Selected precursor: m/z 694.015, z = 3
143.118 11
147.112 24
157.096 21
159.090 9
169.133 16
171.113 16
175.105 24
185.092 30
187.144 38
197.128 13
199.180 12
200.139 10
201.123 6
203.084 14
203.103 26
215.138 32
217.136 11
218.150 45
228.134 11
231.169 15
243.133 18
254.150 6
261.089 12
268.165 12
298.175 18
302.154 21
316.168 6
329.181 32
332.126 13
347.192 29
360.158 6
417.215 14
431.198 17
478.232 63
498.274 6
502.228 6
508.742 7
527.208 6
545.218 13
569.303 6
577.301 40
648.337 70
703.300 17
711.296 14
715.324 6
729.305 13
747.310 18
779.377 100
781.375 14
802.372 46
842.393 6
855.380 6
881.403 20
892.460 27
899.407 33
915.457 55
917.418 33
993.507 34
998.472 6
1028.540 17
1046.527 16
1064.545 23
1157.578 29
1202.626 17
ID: TTLGSDDGLGVATIMAVMEAK
Assignment confidence: confident
Next best: none close
Chemical formula: C87H150N22O32S2 | Monoisotopic mass: 2079.0228 Da | Intensity explained: 73% | Bond coverage: 13 of 20 | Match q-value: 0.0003 | Measured neutral mass: 2079.023 Da
Labelled peaks: {"147.11": "y1", "218.15": "y2", "347.19": "y3", "478.23": "y4", "577.30": "y5", "648.34": "y6", "779.38": "y7", "892.46": "y8", "993.51": "y9", "1064.55": "y10", "203.10": "b2", "747.31": "b8", "917.42": "b10", "200.14": "y2-H2O", "201.12": "y2-NH3", "329.18": "y3-H2O", "1046.53": "y10-H2O", "1202.63": "y12-H2O", "185.09": "b2-H2O", "298.18": "b3-H2O", "729.31": "b8-H2O", "842.39": "b9-H2O", "899.41": "b10-H2O", "998.47": "b11-H2O", "175.11": "a2", "143.12": "int. LG-CO", "157.10": "int. GV", "171.11": "int. LG", "187.14": "int. TL-CO", "197.13": "int. TL-H2O", "203.08": "int. MA", "215.14": "int. TL", "228.13": "int. GLG", "261.09": "int. ME", "302.15": "int. MAV", "316.17": "int. IMA", "332.13": "int. MEA", "360.16": "int. VME", "417.22": "int. ATIM", "431.20": "int. AVME"}

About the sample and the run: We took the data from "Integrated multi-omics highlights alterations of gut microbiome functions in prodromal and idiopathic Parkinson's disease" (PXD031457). Sample conditions: organism: human gut metagenome; material: feces. The proteins underwent trypsin digestion. What were the spectra measured on? Q Exactive HF.